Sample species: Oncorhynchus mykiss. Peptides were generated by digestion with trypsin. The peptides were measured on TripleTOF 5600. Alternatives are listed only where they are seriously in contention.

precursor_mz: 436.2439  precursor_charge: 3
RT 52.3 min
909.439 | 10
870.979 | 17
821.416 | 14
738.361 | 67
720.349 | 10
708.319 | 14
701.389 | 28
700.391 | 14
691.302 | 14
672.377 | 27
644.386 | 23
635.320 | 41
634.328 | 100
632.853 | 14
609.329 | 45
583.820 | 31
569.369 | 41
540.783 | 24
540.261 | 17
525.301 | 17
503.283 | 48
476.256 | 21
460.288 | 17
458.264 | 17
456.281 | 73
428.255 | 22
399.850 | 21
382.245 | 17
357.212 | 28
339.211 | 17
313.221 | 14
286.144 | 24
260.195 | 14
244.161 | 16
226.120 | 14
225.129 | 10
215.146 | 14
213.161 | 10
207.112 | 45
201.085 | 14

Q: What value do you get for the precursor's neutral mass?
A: The m/z less the proton mass (1.00728), all multiplied by 3, is 1305.710 Da.

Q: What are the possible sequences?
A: KDLVLEDYALK
Probability correct: 0.98

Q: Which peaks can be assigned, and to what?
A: y2 at 260.195; y5 at 609.329; y6 at 738.361; b3 at 357.212; b4 at 456.281; b5 at 569.369; y3-H2O at 313.221; y6-H2O at 720.349; b2-H2O at 226.120

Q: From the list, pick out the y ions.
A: y2, y5 and y6.